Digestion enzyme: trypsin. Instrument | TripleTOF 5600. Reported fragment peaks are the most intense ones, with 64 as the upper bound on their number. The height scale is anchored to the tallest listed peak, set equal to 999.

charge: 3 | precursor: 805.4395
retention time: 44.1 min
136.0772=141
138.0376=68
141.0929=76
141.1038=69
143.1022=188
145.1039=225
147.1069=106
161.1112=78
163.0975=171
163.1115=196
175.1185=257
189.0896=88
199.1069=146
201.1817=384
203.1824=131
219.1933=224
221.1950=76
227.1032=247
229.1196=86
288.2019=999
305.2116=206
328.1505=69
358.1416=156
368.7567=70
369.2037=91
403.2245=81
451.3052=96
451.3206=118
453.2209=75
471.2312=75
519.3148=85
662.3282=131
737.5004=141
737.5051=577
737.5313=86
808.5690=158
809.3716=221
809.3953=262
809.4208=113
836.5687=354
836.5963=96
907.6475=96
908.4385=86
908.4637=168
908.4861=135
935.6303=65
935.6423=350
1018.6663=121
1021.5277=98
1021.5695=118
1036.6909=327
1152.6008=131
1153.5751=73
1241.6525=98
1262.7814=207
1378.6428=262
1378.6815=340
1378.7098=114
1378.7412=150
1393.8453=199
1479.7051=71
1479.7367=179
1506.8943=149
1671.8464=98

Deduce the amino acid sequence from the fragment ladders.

For precursor m/z 805.4395 and charge 3+: neutral mass 2413.297 Da.

The y-ion series, read from the C-terminus, with a start of 19.018 (water plus a proton):
y1 175.1185: +156.1007 = R
y2 288.2019: +113.0834 = L/I
y3 403.2245: +115.0226 = D
y5 662.3282: +259.1037 = possibly C(+57.02) + V, or M + Q
y6 809.3953: +147.0671 = F
y7 908.4637: +99.0684 = V
y9 1152.6008: +244.1371 = possibly F + P, or L/I + M
y11 1378.6815: +226.0807 = possibly E + P
y12 1479.7367: +101.0552 = T
Beyond the last y ion, up to the whole peptide (MH+): 934.57 = residues left unassigned

Start at 1.007 (a proton) and follow the b series from the N-terminus:
b1 737.5051: +736.4978 = K(+304.21) with the terminal +304.21
b2 836.5687: +99.0636 = V
b3 935.6423: +99.0736 = V
b4 1036.6909: +101.0486 = T
b6 1262.7814: +226.0905 = possibly E + P
b8 1506.8943: +244.1129 = possibly F + P, or L/I + M

Reading, N- to C-terminus: [+304.2054]-K[+304.2054]VVT<226.0905><244.1129>VF<259.1037>DLR (unresolved stretches are given as masses). I and L are not distinguished.

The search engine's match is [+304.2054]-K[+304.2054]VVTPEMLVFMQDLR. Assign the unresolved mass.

PE accounts for the 226.0905 gap (calc. 226.095).
ML accounts for the 244.1129 gap (calc. 244.125).
MQ accounts for the 259.1037 gap (calc. 259.099).
Total: 2413.369 Da calculated, 2413.297 Da from the precursor.

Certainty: 99%
Peak labels: y1 at 175.1185, y2 at 288.2019, y3 at 403.2245, y5 at 662.3282, y6 at 809.3953, y7 at 908.4637, y8 at 1021.5695, y9 at 1152.6008, y11 at 1378.6815, y12 at 1479.7367, b1 at 737.5051, b2 at 836.5687, b3 at 935.6423, b4 at 1036.6909, b6 at 1262.7814, b7 at 1393.8453, b8 at 1506.8943, b4-H2O at 1018.6663, a2 at 808.5690, a3 at 907.6475, int. TP at 199.1069, int. PE at 227.1032, int. DL at 229.1196, int. TPE at 328.1505, int. PEM at 358.1416, int. PEML at 471.2312, intact tag at 305.2116